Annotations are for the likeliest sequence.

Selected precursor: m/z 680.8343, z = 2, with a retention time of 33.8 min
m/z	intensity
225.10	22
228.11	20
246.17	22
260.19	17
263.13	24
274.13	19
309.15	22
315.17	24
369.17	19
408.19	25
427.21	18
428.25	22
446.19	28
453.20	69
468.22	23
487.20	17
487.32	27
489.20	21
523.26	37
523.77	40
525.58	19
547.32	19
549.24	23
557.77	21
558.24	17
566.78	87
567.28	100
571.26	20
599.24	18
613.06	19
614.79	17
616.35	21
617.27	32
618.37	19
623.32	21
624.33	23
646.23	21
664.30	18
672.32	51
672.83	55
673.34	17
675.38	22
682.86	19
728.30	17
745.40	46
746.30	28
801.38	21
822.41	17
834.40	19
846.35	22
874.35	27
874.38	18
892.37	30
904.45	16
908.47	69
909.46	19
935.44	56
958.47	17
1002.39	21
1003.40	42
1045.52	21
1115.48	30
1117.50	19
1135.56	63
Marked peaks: {"246.17": "y2+ +VK", "487.32": "y4+ +QL", "616.35": "y5+ +E", "745.40": "y6+ +E", "908.47": "y7+ +Y", "1045.52": "y8+ +H", "523.26": "y8++", "566.78": "y9++ +S", "623.32": "y10++ +I", "453.20": "b4+", "874.35": "b7+ +YEE", "1002.39": "b8+ +Q", "1115.48": "b9+ +L", "558.24": "b9++", "557.77": "y9-H2O++", "599.24": "b5-NH3+", "728.30": "b6-NH3+", "549.24": "b9-H2O++", "846.35": "a7+", "672.32": "p-NH3++", "523.77": "y8++ isotope"}
Putative peptide: N(deam)ISHYEEQLVK (prob. 99%)
Monoisotopic mass: 1359.6670 Da; Mass error: -9.5 ppm; Bond coverage: 9 of 10; Precursor neutral mass: 1359.654 Da; Order not fixed by the main ion series: V10-K11

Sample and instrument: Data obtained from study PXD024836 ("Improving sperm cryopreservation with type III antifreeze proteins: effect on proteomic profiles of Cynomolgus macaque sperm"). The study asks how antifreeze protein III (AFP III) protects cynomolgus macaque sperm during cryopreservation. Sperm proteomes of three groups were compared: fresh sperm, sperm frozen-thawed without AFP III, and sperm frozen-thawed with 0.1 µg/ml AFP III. Sample details: organism: Macaca fascicularis; material: sperm. Peptides were produced with trypsin as the protease. Mass spectrometer used: timsTOF Pro.